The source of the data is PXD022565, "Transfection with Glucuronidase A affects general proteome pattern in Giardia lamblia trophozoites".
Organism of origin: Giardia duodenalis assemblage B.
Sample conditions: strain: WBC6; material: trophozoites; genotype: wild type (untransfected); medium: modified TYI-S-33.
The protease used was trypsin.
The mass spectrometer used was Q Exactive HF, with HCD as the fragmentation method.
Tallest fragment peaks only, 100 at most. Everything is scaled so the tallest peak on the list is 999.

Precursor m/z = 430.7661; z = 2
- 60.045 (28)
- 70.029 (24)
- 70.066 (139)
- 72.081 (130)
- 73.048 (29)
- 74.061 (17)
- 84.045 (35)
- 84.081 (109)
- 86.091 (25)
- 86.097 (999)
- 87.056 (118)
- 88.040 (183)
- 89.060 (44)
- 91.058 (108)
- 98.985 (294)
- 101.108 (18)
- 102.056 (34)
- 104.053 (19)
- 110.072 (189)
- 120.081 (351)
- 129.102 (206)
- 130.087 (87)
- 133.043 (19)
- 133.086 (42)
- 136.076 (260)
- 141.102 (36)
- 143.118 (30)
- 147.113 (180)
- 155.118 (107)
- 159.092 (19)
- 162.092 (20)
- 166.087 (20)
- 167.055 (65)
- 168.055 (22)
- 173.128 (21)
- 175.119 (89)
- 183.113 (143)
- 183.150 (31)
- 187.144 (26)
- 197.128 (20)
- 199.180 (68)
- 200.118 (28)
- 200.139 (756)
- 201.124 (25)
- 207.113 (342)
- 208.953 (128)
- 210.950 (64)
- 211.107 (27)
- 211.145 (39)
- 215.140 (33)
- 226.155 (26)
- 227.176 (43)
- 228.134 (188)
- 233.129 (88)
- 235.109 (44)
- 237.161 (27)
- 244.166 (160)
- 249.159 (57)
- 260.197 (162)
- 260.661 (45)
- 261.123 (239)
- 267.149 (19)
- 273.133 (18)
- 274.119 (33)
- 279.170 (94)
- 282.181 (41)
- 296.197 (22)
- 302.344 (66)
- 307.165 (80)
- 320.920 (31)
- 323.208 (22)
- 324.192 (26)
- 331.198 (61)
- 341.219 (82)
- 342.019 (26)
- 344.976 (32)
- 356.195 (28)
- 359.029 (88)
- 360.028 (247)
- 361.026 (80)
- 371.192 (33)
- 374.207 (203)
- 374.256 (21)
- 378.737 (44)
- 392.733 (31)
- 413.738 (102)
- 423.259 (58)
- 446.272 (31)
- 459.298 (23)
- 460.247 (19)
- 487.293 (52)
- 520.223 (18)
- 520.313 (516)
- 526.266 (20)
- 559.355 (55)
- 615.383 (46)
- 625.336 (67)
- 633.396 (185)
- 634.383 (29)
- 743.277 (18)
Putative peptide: NLLPYIK (0.50) or NLLPYLK (0.50)
Observed mass: 859.518 Da
Matched peaks for the leading candidate: Imm-P 70.07; Imm-K-NH3 84.08; Imm-L/I 86.10; a1 87.06; Imm-K 101.11; y1-H2O 129.10; y1-NH3 130.09; Imm-Y 136.08; y1 147.11; int. LP-CO 183.15; int. LL-CO 199.18; a2 200.14; b2-NH3 211.11; int. LP 211.15; int. LL 227.18; b2 228.13; int. PY-CO 233.13; y2 260.20; y4++ 260.66; int. PY 261.12; b3-H2O 323.21; b3-NH3 324.19; b3 341.22; int. LPY 374.21; y3 423.26; int. LLPY 487.29; y4 520.31; y5 633.40